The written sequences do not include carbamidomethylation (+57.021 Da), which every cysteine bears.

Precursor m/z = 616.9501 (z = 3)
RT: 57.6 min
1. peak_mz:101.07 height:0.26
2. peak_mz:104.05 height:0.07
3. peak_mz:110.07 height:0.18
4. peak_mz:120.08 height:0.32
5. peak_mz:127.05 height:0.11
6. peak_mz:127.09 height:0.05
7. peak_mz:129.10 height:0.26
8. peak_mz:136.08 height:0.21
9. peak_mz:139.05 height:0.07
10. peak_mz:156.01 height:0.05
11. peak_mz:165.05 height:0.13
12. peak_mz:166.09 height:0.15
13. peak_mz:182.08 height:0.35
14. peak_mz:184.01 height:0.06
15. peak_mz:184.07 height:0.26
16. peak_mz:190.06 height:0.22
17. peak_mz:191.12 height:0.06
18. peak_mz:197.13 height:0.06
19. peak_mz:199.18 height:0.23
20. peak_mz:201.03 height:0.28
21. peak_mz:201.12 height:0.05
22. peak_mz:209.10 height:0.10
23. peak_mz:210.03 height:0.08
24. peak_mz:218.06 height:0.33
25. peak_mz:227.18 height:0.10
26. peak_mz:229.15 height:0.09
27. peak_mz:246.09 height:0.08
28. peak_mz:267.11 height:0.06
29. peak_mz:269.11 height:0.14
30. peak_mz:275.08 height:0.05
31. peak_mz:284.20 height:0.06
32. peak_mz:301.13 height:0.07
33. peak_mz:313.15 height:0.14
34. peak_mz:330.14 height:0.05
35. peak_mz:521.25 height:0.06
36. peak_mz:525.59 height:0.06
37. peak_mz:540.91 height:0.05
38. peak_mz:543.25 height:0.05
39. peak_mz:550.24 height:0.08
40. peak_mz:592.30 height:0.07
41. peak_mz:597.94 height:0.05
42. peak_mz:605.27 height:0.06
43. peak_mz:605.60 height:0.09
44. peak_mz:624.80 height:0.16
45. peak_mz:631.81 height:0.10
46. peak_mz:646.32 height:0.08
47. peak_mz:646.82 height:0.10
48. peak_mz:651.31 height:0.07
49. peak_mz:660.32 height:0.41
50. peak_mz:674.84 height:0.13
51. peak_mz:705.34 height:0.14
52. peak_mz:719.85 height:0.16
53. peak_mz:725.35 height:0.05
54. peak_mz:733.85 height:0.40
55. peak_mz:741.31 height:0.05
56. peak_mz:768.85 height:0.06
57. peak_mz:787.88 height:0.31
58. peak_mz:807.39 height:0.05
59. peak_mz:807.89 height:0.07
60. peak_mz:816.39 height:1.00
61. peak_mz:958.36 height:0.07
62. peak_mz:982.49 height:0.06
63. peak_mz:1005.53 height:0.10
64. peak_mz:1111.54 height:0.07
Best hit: GCGPEGERDIKEHAFF 99%
Calculated mass: 1847.8261 Da; Error: +1.3 ppm; Share of listed intensity explained: 38%; Bonds covered: 9 of 15; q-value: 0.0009; Protein match: Protein kinase C beta type (PRKCB, P05771); Residues: 585-600; Protein's organism: Homo sapiens; Order taken from the database: P4-E5, E7-D9, I10-E12, H13-A14
What each peak is:
1. peak_mz:101.07 height:0.26 label:?
2. peak_mz:104.05 height:0.07 label:?
3. peak_mz:110.07 height:0.18 label:imm. H
4. peak_mz:120.08 height:0.32 label:imm. F
5. peak_mz:127.05 height:0.11 label:?
6. peak_mz:127.09 height:0.05 label:?
7. peak_mz:129.10 height:0.26 label:?
8. peak_mz:136.08 height:0.21 label:?
9. peak_mz:139.05 height:0.07 label:?
10. peak_mz:156.01 height:0.05 label:?
11. peak_mz:165.05 height:0.13 label:?
12. peak_mz:166.09 height:0.15 label:y1
13. peak_mz:182.08 height:0.35 label:?
14. peak_mz:184.01 height:0.06 label:?
15. peak_mz:184.07 height:0.26 label:?
16. peak_mz:190.06 height:0.22 label:a2
17. peak_mz:191.12 height:0.06 label:?
18. peak_mz:197.13 height:0.06 label:?
19. peak_mz:199.18 height:0.23 label:?
20. peak_mz:201.03 height:0.28 label:?
21. peak_mz:201.12 height:0.05 label:?
22. peak_mz:209.10 height:0.10 label:?
23. peak_mz:210.03 height:0.08 label:?
24. peak_mz:218.06 height:0.33 label:b2
25. peak_mz:227.18 height:0.10 label:?
26. peak_mz:229.15 height:0.09 label:?
27. peak_mz:246.09 height:0.08 label:?
28. peak_mz:267.11 height:0.06 label:?
29. peak_mz:269.11 height:0.14 label:?
30. peak_mz:275.08 height:0.05 label:b3
31. peak_mz:284.20 height:0.06 label:?
32. peak_mz:301.13 height:0.07 label:?
33. peak_mz:313.15 height:0.14 label:y2
34. peak_mz:330.14 height:0.05 label:?
35. peak_mz:521.25 height:0.06 label:y4
36. peak_mz:525.59 height:0.06 label:y13(3+)
37. peak_mz:540.91 height:0.05 label:?
38. peak_mz:543.25 height:0.05 label:?
39. peak_mz:550.24 height:0.08 label:?
40. peak_mz:592.30 height:0.07 label:?
41. peak_mz:597.94 height:0.05 label:y15(3+)
42. peak_mz:605.27 height:0.06 label:?
43. peak_mz:605.60 height:0.09 label:?
44. peak_mz:624.80 height:0.16 label:?
45. peak_mz:631.81 height:0.10 label:?
46. peak_mz:646.32 height:0.08 label:y10(2+)
47. peak_mz:646.82 height:0.10 label:y10(2+)+i
48. peak_mz:651.31 height:0.07 label:?
49. peak_mz:660.32 height:0.41 label:?
50. peak_mz:674.84 height:0.13 label:y11(2+)
51. peak_mz:705.34 height:0.14 label:?
52. peak_mz:719.85 height:0.16 label:?
53. peak_mz:725.35 height:0.05 label:?
54. peak_mz:733.85 height:0.40 label:?
55. peak_mz:741.31 height:0.05 label:?
56. peak_mz:768.85 height:0.06 label:b14(2+)
57. peak_mz:787.88 height:0.31 label:y13(2+)
58. peak_mz:807.39 height:0.05 label:y14-18(2+)
59. peak_mz:807.89 height:0.07 label:y14-17(2+)
60. peak_mz:816.39 height:1.00 label:y14(2+)
61. peak_mz:958.36 height:0.07 label:b9
62. peak_mz:982.49 height:0.06 label:?
63. peak_mz:1005.53 height:0.10 label:?
64. peak_mz:1111.54 height:0.07 label:?

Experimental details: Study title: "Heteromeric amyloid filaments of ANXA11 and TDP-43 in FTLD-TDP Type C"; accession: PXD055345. The sample material stems from Homo sapiens. Proteins were subjected to digestion with chymotrypsin. Acquisition: HCD on Q Exactive Plus.